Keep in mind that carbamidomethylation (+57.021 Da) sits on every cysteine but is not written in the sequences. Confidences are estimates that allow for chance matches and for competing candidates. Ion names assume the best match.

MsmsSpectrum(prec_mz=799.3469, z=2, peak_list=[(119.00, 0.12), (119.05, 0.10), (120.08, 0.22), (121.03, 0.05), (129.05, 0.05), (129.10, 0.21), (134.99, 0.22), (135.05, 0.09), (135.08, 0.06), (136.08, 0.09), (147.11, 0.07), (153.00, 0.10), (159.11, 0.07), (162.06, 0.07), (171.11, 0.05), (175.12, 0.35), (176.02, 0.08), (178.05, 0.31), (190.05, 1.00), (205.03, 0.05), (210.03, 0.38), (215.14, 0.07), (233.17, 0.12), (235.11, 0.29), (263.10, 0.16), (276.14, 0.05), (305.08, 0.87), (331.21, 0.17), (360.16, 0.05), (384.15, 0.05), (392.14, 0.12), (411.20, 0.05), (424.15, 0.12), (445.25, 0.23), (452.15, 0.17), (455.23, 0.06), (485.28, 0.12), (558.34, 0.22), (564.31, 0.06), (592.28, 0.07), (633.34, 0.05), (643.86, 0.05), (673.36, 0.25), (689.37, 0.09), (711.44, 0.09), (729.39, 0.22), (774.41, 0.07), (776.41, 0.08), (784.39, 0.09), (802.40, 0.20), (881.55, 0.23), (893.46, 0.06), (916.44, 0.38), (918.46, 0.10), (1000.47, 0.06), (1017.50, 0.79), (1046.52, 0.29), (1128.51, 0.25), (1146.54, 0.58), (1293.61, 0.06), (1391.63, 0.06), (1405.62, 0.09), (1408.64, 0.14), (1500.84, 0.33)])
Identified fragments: {"120.08": "imm. F", "162.06": "a1", "175.12": "y1", "190.05": "b1", "235.11": "internal DF-CO", "263.10": "internal DF", "305.08": "b2", "331.21": "y3", "392.14": "internal DFE", "424.15": "a3", "445.25": "y4", "452.15": "b3", "558.34": "y5", "673.36": "y6", "784.39": "y7-H2O", "802.40": "y7", "916.44": "y8", "1000.47": "y9-NH3", "1017.50": "y9", "1128.51": "y10-H2O", "1146.54": "y10", "1293.61": "y11", "1408.64": "y12"}
Sequences that fit:
- (ac)-M(ox)DFETNEDINGVR [very strong, 99%]
Modifications: acetylation on the N-terminus and oxidation on M1
Calculated monoisotopic mass: 1596.6726 Da
Intensity explained: 59%
Bond coverage: 11 of 12

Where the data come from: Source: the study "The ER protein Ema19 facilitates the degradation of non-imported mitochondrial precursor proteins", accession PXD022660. The study covers Chlamydomonas reinhardtii and Saccharomyces cerevisiae. The sample: material: cell lysate; medium: full medium with 2% glucose; extract: GFP-Trap co-immunoprecipitation, on-bead tryptic digest. Digestion enzyme: trypsin. The mass spectrometer used for acquisition was Q Exactive HF. Fragment m/z values are singly charged equivalents where a charge could be assigned, and as recorded otherwise.